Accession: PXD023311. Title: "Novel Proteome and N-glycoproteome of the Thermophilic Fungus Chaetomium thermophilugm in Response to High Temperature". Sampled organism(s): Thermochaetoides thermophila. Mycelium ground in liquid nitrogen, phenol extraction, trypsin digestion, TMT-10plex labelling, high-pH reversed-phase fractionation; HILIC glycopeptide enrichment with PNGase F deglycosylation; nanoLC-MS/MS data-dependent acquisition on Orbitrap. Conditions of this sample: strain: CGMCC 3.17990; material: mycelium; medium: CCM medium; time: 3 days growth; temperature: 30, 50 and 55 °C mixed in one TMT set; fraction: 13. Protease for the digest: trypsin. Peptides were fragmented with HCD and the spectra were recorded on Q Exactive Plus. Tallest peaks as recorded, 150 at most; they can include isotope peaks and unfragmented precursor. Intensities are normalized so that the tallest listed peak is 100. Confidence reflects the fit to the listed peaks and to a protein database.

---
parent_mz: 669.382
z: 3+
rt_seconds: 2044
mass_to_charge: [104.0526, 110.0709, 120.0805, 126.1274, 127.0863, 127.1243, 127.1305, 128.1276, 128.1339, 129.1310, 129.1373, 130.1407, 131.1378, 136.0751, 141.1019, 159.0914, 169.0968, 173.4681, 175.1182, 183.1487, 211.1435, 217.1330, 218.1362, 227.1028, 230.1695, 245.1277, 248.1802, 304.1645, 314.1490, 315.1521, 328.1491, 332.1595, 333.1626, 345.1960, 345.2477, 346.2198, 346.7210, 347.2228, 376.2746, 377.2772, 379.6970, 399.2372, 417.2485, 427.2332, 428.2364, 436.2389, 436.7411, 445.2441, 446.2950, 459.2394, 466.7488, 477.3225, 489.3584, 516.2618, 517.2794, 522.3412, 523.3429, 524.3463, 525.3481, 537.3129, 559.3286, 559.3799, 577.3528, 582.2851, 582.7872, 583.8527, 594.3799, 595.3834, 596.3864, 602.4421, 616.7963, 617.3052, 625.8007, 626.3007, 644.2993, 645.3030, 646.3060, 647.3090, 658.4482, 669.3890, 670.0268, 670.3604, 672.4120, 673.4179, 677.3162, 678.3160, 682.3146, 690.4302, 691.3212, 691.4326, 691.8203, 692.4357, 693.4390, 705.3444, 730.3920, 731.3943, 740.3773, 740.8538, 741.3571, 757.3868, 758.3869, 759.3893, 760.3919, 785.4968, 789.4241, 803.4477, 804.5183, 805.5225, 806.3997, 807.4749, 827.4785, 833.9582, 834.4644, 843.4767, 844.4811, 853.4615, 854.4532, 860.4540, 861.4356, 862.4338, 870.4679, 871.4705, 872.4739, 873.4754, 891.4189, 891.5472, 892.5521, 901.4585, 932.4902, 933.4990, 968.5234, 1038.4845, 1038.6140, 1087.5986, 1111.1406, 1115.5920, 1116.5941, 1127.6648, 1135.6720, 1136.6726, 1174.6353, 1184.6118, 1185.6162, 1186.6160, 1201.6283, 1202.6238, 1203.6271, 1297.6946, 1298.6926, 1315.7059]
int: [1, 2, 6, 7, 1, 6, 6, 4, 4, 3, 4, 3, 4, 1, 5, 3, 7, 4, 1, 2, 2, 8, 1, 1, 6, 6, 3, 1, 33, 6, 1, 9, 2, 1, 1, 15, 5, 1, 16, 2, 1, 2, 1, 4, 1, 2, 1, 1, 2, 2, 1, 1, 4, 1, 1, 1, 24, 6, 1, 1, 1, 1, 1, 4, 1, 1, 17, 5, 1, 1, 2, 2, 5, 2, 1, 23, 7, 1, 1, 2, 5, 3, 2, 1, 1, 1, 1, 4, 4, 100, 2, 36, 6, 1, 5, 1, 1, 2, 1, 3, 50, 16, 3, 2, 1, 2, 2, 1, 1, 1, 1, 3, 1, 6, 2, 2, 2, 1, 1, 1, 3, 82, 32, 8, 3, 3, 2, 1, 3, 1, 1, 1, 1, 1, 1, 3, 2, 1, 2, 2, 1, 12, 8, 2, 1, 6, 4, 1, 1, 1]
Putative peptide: [TMT6plex]-DNGEILPFSIPAFK[TMT6plex], 99%
Modifications: a TMT 6/10/11-plex tag on the N-terminus and a TMT 6/10/11-plex tag on K14 | Calculated mass: 2005.1290 Da | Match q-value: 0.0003 | From protein: V-type proton ATPase subunit C (CTHT_0059350, G0SEQ7) | Protein positions: 31-44 | Organism: Chaetomium thermophilum | Residues the ladder does not order: none
Fragment assignments: 120.08 [imm F] | 126.13 [tag reporter] | 127.12 [tag reporter] | 127.13 [tag reporter] | 128.13 [tag reporter] | 128.13 [tag reporter] | 129.13 [tag reporter] | 129.14 [tag reporter] | 130.14 [tag reporter] | 131.14 [tag reporter] | 141.10 [int(PA-CO)] | 169.10 [int(PA)] | 183.15 [int(LP-CO)] | 211.14 [int(LP)] | 217.13 [int(PF-CO)] | 218.14 [int(PF-CO) isotope] | 230.17 [cleaved tag] | 245.13 [int(PF)] | 314.15 [int(PFS-H2O)] | 315.15 [int(PFS-H2O) isotope] | 332.16 [int(PFS)] | 333.16 [int(PFS) isotope] | 345.20 [b1] | 346.22 [y4++] | 346.72 [y4++ isotope] | 347.22 [y4++ 2nd isotope] | 376.27 [y1] | 377.28 [y1 isotope] | 445.24 [int(LPFS)] | 459.24 [b2] | 516.26 [b3] | 523.34 [y2] | 524.35 [y2 isotope] | 525.35 [y2 2nd isotope] | 559.33 [y8-H2O++] | 577.35 [y3-NH3] | 594.38 [y3] | 595.38 [y3 isotope] | 596.39 [y3 2nd isotope] | 617.31 [a4] | 645.30 [b4] | 646.31 [b4 isotope] | 647.31 [b4 2nd isotope] | 672.41 [y10-H2O++] | 673.42 [y4-H2O] | 691.43 [y4] | 692.44 [y4 isotope] | 693.44 [y4 2nd isotope] | 730.39 [a5] | 731.39 [a5 isotope] | 740.38 [b5-H2O] | 758.39 [b5] | 759.39 [b5 isotope] | 760.39 [b5 2nd isotope] | 804.52 [y5] | 805.52 [y5 isotope] | 843.48 [a6] | 844.48 [a6 isotope] | 853.46 [b6-H2O] | 871.47 [b6] | 872.47 [b6 isotope] | 873.48 [b6 2nd isotope] | 891.55 [y6] | 892.55 [y6 isotope] | 968.52 [b7] | 1038.61 [y7] | 1087.60 [a8] | 1115.59 [b8] | 1116.59 [b8 isotope] | 1135.67 [y8] | 1136.67 [y8 isotope] | 1174.64 [a9] | 1184.61 [b9-H2O] | 1185.62 [b9-H2O isotope] | 1186.62 [b9-H2O 2nd isotope] | 1202.62 [b9] | 1203.63 [b9 isotope] | 1297.69 [b10-H2O] | 1298.69 [b10-H2O isotope] | 1315.71 [b10]